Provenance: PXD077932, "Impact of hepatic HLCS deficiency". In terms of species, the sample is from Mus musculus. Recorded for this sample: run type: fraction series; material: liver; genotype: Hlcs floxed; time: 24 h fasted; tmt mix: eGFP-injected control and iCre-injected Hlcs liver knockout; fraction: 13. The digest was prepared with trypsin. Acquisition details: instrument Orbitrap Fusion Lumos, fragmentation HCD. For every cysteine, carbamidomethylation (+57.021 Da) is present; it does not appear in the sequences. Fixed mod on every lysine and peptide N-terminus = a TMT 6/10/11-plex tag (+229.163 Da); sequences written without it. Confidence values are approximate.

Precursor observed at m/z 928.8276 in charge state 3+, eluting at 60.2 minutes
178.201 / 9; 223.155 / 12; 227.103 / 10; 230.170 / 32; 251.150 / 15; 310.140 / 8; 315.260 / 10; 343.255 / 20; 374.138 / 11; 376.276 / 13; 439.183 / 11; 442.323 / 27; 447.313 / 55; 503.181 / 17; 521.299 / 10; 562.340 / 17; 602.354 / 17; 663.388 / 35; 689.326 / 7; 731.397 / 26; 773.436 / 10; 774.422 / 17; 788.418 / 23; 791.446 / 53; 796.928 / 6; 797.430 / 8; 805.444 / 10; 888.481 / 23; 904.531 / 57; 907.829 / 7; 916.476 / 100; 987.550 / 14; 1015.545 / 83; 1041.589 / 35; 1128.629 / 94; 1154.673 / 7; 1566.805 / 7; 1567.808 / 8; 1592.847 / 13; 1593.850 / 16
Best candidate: LVCEGQVLPEM[Oxidation]EIHLQTDAK - 0.99
Modified residues: oxidation on M11
Precursor error: +0.2 ppm
From protein: Heat shock protein 75 kDa, mitochondrial (Trap1, Q9CQN1)
Peak annotations: internal IH-CO (223.155), internal PE (227.103), intact tag (230.170), internal IH (251.150), a1 (315.260), b1 (343.255), internal PEM[Oxidation] (374.138), y1 (376.276), b2 (442.323), y2 (447.313), internal PEM[Oxidation]E (503.181), y7^2+ (521.299), y3 (562.340), b3 (602.354), y4 (663.388), b4 (731.397), y5-H2O (773.436), y5-NH3 (774.422), b5 (788.418), y5 (791.446), a6 (888.481), y6 (904.531), b6 (916.476), a7 (987.550), b7 (1015.545), y7 (1041.589), b8 (1128.629), y8 (1154.673), b12-CH4SO (1566.805), b12-CH4SO isotope (1567.808), y12-CH4SO (1592.847), y12-CH4SO isotope (1593.850)